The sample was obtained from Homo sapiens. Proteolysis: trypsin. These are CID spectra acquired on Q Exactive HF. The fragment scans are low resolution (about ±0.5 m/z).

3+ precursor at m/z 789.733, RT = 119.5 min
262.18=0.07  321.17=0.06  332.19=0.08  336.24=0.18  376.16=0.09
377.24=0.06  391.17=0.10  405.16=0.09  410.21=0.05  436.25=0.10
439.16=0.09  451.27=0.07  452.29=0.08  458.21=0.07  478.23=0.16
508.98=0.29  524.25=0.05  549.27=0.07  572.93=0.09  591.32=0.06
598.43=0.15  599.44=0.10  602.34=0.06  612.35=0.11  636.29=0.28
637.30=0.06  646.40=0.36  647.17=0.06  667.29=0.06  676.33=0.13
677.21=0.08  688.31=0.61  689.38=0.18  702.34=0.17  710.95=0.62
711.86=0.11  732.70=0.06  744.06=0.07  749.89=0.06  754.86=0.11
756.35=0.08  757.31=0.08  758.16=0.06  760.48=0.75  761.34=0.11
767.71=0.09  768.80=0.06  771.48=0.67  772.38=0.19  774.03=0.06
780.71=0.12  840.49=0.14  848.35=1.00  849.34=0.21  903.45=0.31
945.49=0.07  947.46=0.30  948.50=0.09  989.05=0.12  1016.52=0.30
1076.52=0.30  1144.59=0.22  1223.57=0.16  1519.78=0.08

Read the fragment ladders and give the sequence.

The neutral mass is 2366.177 Da for the 3+ precursor at m/z 789.733.

From a start of water plus a proton (19.018), the y ions read from the C-terminal end:
y2 262.18: +243.16 = a gap (could be D + Q, or E + N, or G + W, or R + S, in either order)
y3 391.17: +128.99 = E
y4 478.23: +87.06 = S
y5 591.32: +113.09 = L/I
y6 688.31: +96.99 = P
y7 848.35: +160.04 = C(+57.02)
y8 947.46: +99.11 = V
y9 1076.52: +129.06 = E
y10 1223.57: +147.05 = F
Delta (MH+ - last y): 1143.61 = residues left unassigned

b ions in order from the N-terminus, measured from a proton (1.007):
b2 549.27: +548.26 = a gap (could be D + E, or F + P, or L/I + M, or M(+15.99) + P, after taking off the terminal +304.21, in either order)
b3 636.29: +87.02 = S
b? 903.45: +267.16 = residues left unassigned
b? 1016.52: +113.07 = L/I
b? 1144.59: +128.07 = Q
b? 1519.78: +375.19 = residues left unassigned

Reading, N- to C-terminus: [548.26 Da]S[267.16 Da]LQFEVC(cam)PLSE[243.16 Da] (unresolved stretches are given as masses). L = Leu or Ile.

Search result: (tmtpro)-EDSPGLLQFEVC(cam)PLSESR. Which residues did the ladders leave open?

- (tmtpro)-ED: calculated 548.277, observed 548.26
- PGL: calculated 267.158, observed 267.16
- SR: calculated 243.133, observed 243.16
The whole peptide comes to 2366.175 Da, against 2366.177 measured.

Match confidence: firm
Explained peaks: 262.18 y2, 391.17 y3, 452.29 b6^2, 478.23 y4, 508.98 b7^2, 549.27 b2, 572.93 b8^2, 591.32 y5, 612.35 y10^2, 636.29 b3, 646.40 b9^2, 667.29 y11-H2O^2, 676.33 y11^2, 688.31 y6, 689.38 y6+i, 702.34 b10-H2O^2 or b10-NH3^2, 710.95 b10^2, 732.70 y12^2, 760.48 b11^2, 840.49 b12^2, 848.35 y7, 849.34 y7+i, 903.45 b6, 945.49 b14^2, 947.46 y8, 948.50 y8+i, 989.05 b15^2, 1016.52 b7, 1076.52 y9, 1144.59 b8, 1223.57 y10, 1519.78 b11